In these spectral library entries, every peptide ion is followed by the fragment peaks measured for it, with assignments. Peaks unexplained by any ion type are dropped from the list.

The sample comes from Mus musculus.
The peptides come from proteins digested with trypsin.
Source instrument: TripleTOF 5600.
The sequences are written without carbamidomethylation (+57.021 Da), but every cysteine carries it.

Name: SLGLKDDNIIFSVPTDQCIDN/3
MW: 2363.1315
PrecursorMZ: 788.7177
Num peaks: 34
120.08 57 Imm-F
248.09 128 y2
314.13 49 internal-PTD
361.17 46 y3
371.23 44 b4
389.15 31 internal-CID
442.19 69 internal-PTDQ
478.75 45 b9++
521.20 31 y4
602.22 189 internal-PTDQC
693.37 44 b13-NH3++
715.31 159 internal-PTDQCI
843.42 274 b8
913.46 57 b17-H2O++
913.95 44 b17-NH3++
928.50 65 a9
938.50 72 b9-H2O
945.36 140 y8-NH3
956.52 470 b9
962.38 999 y8
1002.48 40 b18++
1059.03 132 b19++
1069.60 152 b10
1116.55 69 b20++
1148.48 44 y10
1216.64 42 b11
1278.53 31 y11-NH3
1285.69 57 b12-H2O
1295.53 44 y11
1303.70 101 b12
1384.77 337 b13-H2O
1385.74 50 b13-NH3
1402.76 204 b13
1408.61 33 y12
Match probability: 0.99

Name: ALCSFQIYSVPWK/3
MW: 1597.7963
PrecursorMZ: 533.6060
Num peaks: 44
120.08 117 Imm-F
133.04 78 Imm-C(cam)
136.08 268 Imm-Y
147.11 42 y1
157.14 134 a2
159.09 57 Imm-W
185.13 59 b2
197.13 31 internal-VP
207.12 35 y3-NH3++
230.06 31 internal-CS-H2O
248.07 92 internal-CS
249.16 24 internal-IY-CO
256.15 282 internal-PW-CO
274.13 23 internal-LC
276.14 77 internal-FQ
277.16 27 internal-IY
284.14 409 internal-PW
316.17 65 y2-NH3
333.19 251 y2
345.16 169 b3
363.17 42 internal-SFQ
395.14 67 internal-CSF
412.23 81 y3-H2O
414.18 49 b4-H2O
430.25 999 y3
432.19 60 b4
476.25 33 internal-SFQI
523.20 73 internal-CSFQ
529.32 152 y4
561.25 66 b5-H2O
579.26 106 b5
616.35 412 y5
689.30 59 b6-H2O
707.32 336 b6
761.39 23 y6-H2O
779.41 701 y6
802.40 32 b7-H2O
803.37 36 b7-NH3
820.41 113 b7
892.49 196 y7
983.48 26 b8
1020.56 23 y8
1396.69 32 y11-H2O
1414.70 39 y11
Match probability: 0.99